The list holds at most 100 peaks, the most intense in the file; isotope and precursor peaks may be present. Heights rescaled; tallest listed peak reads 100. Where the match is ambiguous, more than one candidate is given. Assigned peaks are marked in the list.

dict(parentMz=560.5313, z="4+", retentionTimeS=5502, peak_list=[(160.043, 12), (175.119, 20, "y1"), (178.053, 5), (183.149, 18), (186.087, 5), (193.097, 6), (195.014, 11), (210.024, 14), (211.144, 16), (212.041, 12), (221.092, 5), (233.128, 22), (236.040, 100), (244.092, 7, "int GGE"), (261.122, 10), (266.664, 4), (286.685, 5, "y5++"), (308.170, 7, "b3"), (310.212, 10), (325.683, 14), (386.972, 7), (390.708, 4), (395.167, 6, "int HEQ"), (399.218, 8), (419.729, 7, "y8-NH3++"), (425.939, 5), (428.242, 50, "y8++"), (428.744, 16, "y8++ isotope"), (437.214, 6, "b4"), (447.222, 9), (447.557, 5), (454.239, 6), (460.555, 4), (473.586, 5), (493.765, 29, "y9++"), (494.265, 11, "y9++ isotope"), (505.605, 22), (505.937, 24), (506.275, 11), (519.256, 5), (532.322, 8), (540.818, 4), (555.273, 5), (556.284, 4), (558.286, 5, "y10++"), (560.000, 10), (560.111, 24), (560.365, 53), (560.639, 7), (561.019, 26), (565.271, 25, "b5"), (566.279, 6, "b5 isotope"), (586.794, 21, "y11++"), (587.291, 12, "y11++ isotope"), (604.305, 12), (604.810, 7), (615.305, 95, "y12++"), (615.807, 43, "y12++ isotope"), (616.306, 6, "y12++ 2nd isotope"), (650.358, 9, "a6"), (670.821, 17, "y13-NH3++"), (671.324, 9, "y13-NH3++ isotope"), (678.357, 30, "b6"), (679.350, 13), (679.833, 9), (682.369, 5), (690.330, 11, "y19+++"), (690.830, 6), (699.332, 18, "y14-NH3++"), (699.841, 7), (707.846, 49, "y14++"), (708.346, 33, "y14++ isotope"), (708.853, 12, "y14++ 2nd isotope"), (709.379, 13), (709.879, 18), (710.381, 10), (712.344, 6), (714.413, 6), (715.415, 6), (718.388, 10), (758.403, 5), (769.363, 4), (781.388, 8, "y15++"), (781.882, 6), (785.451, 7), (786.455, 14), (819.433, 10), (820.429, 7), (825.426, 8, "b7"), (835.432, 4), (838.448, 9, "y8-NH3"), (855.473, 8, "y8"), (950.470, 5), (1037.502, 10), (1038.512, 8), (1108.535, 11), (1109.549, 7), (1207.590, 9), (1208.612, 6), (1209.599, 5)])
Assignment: GLHEQIFGQGGEMPGEAAVRR
ID confidence: firm
Next best: none found
Mods: none | Theoretical neutral mass: 2238.0964 Da | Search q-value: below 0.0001 | Source protein: DNA polymerase subunit gamma-1 (POLG, P54098) | Protein positions: 82-102 | Taxon: Homo sapiens

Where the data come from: The study's record names Homo sapiens and Mus musculus. Proteolytic enzyme: trypsin. Instrument | Q Exactive.